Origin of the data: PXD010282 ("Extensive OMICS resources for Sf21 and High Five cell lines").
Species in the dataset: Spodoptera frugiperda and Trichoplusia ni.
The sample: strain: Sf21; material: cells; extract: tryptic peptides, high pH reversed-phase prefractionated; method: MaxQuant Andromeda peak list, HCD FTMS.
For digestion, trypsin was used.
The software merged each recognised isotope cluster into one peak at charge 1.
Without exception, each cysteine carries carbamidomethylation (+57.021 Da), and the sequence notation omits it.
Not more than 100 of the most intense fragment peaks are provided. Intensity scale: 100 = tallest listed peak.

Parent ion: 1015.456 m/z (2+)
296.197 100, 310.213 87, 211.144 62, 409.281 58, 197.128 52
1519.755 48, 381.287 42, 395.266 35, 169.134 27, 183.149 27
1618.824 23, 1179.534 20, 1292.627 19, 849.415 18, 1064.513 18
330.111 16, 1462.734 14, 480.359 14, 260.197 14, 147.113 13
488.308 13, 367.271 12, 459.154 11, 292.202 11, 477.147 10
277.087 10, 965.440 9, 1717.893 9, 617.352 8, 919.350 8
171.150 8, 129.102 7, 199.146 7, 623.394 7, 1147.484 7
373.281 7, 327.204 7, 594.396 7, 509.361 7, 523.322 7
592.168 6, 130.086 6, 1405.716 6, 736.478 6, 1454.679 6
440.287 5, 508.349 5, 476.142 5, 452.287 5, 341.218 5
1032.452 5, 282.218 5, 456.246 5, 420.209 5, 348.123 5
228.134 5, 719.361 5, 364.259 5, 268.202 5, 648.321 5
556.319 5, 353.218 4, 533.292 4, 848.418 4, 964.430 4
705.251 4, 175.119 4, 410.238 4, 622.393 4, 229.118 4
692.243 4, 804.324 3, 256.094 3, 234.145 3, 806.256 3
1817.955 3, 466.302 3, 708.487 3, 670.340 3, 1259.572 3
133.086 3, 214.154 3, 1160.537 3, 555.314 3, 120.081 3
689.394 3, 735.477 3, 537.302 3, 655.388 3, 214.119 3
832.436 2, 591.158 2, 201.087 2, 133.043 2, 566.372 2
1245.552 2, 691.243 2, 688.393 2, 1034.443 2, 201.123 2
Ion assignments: 147.113 -> y1 | 234.145 -> y2 | 420.209 -> y4 | 533.292 -> y5 | 648.321 -> y6 | 719.361 -> y7 | 832.436 -> y8 | 1454.679 -> y12 | 201.087 -> b2 | 348.123 -> b3 | 129.102 -> y1-H2O | 130.086 -> y1-NH3 | 330.111 -> b3-H2O | 459.154 -> b4-H2O | 120.081 -> F immonium
Peptide candidates:
1) EAM(+15.99)EVFEQW(+31.99)LADLDASK (outside chance)
Measured neutral mass: 2028.897 Da